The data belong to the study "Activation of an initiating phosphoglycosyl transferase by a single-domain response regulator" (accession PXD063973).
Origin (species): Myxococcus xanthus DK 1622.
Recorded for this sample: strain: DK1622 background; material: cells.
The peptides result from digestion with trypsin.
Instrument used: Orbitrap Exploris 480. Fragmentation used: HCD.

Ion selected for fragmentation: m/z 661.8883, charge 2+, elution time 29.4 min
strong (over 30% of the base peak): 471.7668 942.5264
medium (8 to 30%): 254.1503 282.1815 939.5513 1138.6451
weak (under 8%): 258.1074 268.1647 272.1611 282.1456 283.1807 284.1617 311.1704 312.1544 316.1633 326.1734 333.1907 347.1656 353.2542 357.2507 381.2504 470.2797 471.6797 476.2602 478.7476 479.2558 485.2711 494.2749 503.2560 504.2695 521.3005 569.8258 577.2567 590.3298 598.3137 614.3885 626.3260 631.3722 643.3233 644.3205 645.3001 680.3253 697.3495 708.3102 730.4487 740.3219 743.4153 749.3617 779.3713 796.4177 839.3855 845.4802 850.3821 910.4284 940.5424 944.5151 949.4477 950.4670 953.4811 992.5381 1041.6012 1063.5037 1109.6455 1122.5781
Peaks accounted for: y6 (631.3722) | y7 (730.4487) | y8 (845.4802) | y9 (942.5264) | y9++ (471.7668) | y10 (1041.6012) | y10++ (521.3005) | y11 (1138.6451) | y11++ (569.8258) | b3 (282.1815) | b4 (381.2504) | a4 (353.2542) | int. VPD (312.1544)
Possible peptides:
* ALPVPDVSNLAVK: secure, 99%
PTMs: none
Theoretical neutral mass: 1321.7606 Da
Precursor mass error: +1.1 ppm
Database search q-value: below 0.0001
Species: Myxococcus xanthus
Observed mass: 1321.762 Da